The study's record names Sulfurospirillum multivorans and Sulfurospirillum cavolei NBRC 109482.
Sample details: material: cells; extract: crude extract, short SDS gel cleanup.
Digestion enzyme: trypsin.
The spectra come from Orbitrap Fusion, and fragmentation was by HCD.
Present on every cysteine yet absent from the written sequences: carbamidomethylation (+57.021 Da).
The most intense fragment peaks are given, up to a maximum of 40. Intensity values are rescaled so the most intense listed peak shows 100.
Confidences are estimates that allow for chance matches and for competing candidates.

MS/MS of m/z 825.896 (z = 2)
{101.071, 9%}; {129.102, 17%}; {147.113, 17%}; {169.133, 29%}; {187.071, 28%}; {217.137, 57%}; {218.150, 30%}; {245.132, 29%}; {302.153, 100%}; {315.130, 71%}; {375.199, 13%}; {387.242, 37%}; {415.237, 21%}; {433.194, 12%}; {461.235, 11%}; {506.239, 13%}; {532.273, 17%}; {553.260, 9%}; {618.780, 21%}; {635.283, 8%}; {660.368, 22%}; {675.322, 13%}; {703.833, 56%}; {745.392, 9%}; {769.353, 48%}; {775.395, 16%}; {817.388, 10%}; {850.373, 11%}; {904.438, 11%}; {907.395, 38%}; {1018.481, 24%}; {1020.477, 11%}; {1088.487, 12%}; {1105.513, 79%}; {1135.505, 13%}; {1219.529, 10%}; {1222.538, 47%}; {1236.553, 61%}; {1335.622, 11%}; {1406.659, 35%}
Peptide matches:
  IMGLMSNEDKANEAK (confidence 0.99)
Chemical formula: C67H115N19O25S2
Calculated mass: 1649.7753 Da
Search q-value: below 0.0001
Protein match: Chaperone protein DnaK (dnaK, A0AA86AMD5)
Taxon: Sulfurospirillum multivorans
Order taken from the database: N12-E13
Assigned peaks: 147.113: y1 | 218.150: y2 | 461.235: y4 | 532.273: y5 | 660.368: y6 | 775.395: y7 | 904.438: y8 | 1018.481: y9 | 1105.513: y10 | 553.260: y10²⁺ | 1236.553: y11 | 618.780: y11²⁺ | 675.322: y12²⁺ | 1406.659: y13 | 703.833: y13²⁺ | 769.353: y14²⁺ | 245.132: b2 | 302.153: b3 | 415.237: b4 | 129.102: y1-H2O | 1088.487: y10-NH3 | 1219.529: y11-NH3 | 217.137: a2 | 387.242: a4 | 817.388: parent-NH3²⁺ | 315.130: int. ANE | 433.194: int. MGLM